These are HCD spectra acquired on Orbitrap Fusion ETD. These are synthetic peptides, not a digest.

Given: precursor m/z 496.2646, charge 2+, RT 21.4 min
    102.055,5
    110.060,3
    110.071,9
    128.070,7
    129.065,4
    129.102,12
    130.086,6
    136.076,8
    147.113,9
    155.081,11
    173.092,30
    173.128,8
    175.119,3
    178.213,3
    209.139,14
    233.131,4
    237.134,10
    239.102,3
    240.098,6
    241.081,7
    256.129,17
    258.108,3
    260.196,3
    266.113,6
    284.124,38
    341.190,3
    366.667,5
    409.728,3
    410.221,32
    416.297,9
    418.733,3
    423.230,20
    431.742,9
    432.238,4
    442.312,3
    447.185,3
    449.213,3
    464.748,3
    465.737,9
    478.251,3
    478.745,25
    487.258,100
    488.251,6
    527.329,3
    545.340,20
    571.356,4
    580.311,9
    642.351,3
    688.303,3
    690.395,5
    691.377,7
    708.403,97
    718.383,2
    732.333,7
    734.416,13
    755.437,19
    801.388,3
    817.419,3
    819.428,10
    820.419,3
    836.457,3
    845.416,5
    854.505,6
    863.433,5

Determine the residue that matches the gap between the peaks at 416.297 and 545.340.
Observed difference: 129.043. Matching residue: glutamate (E). Residue mass: 129.043.

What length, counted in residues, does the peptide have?
It contains 7 residues.

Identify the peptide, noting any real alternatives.
(+26)-EQYERLK (prob. 85%)

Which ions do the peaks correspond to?
102.06 (immonium E) | 128.07 (a1) | 129.10 (y1-H2O) | 130.09 (y1-NH3) | 136.08 (immonium Y) | 147.11 (y1) | 256.13 (a2) | 260.20 (y2) | 266.11 (b2-H2O) | 284.12 (b2) | 366.67 (b5++) | 409.73 (y6-H2O++) | 410.22 (y6-NH3++) | 416.30 (y3) | 418.73 (y6++) | 447.19 (b3) | 449.21 (YER internal) | 487.26 (precursor-H2O++) | 527.33 (y4-H2O) | 545.34 (y4) | 690.40 (y5-H2O) | 691.38 (y5-NH3) | 708.40 (y5) | 732.33 (b5) | 817.42 (a6) | 819.43 (y6-NH3) | 836.46 (y6) | 845.42 (b6)

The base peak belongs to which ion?
It is precursor-H2O++ at m/z 487.258: the whole peptide after loss of water.

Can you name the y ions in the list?
y1, y2, y3, y4, y5 and y6.